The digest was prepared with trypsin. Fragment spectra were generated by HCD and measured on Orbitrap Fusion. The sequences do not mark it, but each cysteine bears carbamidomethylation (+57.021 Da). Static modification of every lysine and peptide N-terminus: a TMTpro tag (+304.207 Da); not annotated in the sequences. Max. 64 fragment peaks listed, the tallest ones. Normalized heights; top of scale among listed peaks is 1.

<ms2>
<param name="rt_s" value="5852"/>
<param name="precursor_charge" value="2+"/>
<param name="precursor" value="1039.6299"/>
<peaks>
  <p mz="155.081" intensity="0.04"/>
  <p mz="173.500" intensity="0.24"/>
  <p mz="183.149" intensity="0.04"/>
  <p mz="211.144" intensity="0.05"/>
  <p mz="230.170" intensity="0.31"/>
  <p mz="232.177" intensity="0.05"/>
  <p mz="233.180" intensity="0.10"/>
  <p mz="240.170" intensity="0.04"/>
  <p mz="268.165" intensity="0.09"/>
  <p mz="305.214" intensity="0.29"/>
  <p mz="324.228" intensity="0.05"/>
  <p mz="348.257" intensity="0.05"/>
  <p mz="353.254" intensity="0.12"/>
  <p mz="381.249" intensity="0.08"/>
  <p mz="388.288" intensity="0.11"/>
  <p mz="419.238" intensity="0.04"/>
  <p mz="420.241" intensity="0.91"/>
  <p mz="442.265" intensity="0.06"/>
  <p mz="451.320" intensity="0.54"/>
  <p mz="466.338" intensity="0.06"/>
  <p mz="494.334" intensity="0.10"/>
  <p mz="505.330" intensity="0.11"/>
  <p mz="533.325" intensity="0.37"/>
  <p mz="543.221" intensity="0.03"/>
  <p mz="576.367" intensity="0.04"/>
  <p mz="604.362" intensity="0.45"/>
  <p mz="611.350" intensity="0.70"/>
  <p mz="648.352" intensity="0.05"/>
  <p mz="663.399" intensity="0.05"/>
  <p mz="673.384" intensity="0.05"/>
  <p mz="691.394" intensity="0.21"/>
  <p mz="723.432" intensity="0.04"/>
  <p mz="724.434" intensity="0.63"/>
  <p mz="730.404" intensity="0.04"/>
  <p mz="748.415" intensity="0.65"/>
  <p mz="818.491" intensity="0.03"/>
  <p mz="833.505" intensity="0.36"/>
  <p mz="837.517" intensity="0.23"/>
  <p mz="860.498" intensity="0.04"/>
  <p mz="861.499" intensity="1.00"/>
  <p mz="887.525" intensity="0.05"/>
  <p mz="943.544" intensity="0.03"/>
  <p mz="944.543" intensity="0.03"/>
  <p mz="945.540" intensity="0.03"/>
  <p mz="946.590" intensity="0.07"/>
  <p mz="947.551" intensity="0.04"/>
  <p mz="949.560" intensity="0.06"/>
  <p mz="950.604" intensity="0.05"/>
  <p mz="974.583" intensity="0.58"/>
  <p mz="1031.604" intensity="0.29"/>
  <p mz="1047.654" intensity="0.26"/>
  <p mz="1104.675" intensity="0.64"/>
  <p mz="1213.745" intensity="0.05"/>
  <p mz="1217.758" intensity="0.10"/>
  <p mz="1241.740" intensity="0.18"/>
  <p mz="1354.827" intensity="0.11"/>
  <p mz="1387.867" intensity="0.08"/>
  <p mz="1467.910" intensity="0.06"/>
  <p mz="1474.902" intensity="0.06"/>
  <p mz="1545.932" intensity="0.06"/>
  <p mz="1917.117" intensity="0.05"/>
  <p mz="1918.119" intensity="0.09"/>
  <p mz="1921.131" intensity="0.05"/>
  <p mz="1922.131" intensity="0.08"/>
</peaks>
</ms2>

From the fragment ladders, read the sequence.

The precursor at m/z 1039.6299, charge 2+, has a neutral mass of 2077.245 Da.

y ladder as read from the C-terminus, with water plus a proton (19.018) as the base:
y1 451.320: +432.302 = K(+304.21)
y2 611.350: +160.030 = C(+57.02)
y3 724.434: +113.084 = L/I
y4 837.517: +113.083 = L/I
y5 950.604: +113.087 = L/I
y6 1047.654: +97.050 = P
y7 1104.675: +57.021 = G
y8 1217.758: +113.083 = L/I
y10 1387.867: +170.109 = maybe A + V, or G + L/I; order not shown
y11 1474.902: +87.035 = S
y12 1545.932: +71.030 = A
Final y -> MH+: 532.32 = maybe D + L/I, or E + V, after taking off the terminal +304.21; order not shown

b series, read from the N-terminus, starting from a proton (1.007):
b1 420.241: +419.234 = D with the terminal +304.21
b2 533.325: +113.084 = L/I
b3 604.362: +71.037 = A
b4 691.394: +87.032 = S
b5 748.415: +57.021 = G
b6 861.499: +113.084 = L/I
b7 974.583: +113.084 = L/I
b8 1031.604: +57.021 = G
b10 1241.740: +210.136 = maybe L/I + P; order not shown
b11 1354.827: +113.087 = L/I
b12 1467.910: +113.083 = L/I
MH+ minus water minus the last b ion: 592.33 = maybe C(+57.02) + K(+304.21); order not shown

The peptide in the match is DIASGLIGPLILCK, at 2077.247 Da by calculation. These steps cannot tell L from I.

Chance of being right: 99%
Explained peaks: 155.081: internal GP; 183.149: internal PL-CO; 211.144: internal PL; 268.165: internal IGP; 305.214: whole tag; 324.228: internal PLI; 381.249: internal LIGP; 420.241: b1; 451.320: y1; 505.330: a2; 533.325: b2; 576.367: a3; 604.362: b3; 611.350: y2; 663.399: a4; 673.384: b4-H2O; 691.394: b4; 724.434: y3; 730.404: b5-H2O; 748.415: b5; 833.505: a6; 837.517: y4; 861.499: b6; 946.590: a7; 950.604: y5; 974.583: b7; 1031.604: b8; 1047.654: y6; 1104.675: y7; 1213.745: a10; 1217.758: y8; 1241.740: b10; 1354.827: b11; 1387.867: y10; 1467.910: b12; 1474.902: y11; 1545.932: y12